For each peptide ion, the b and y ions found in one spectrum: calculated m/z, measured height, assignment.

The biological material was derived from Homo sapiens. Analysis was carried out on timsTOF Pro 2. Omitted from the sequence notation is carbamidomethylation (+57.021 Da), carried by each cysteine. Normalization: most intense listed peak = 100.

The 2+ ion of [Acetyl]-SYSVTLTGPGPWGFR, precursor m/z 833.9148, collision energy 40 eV
293.113 23 b2
322.187 34 y2
379.209 23 y3
380.145 58 b3
479.214 39 b4
565.288 19 y4
580.261 50 b5
662.341 25 y5
693.345 22 b6
719.362 31 y6
794.393 45 b7
816.415 67 y7
851.415 13 b8
873.437 100 y8
974.484 88 y9
1087.568 25 y10
1188.616 45 y11
1287.684 10 y12

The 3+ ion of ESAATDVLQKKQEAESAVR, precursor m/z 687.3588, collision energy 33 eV
359.156 44 b4
445.222 45 y8(2+)
460.204 45 b5
509.270 14 y9(2+)
561.299 7 y5
573.317 59 y10(2+)
575.231 54 b6
632.336 28 y6
637.347 64 y11(2+)
650.349 35 b12(2+)
693.889 46 y12(2+)
743.423 53 y13(2+)
761.379 14 y7
787.383 32 b8
800.936 100 y14(2+)
851.460 52 y15(2+)
858.426 14 b16(2+)
886.979 36 y16(2+)
889.437 41 y8
922.497 96 y17(2+)
966.013 24 y18(2+)
1017.532 36 y9
1043.537 30 b10
1145.627 24 y10
1171.632 6 b11

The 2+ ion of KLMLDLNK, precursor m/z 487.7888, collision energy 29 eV
261.156 69 y2
373.227 39 b3
374.240 39 y3
486.311 22 b4
489.267 66 y4
601.338 51 b5
602.351 18 y5
714.422 31 b6
733.391 100 y6
828.465 24 b7
846.475 35 y7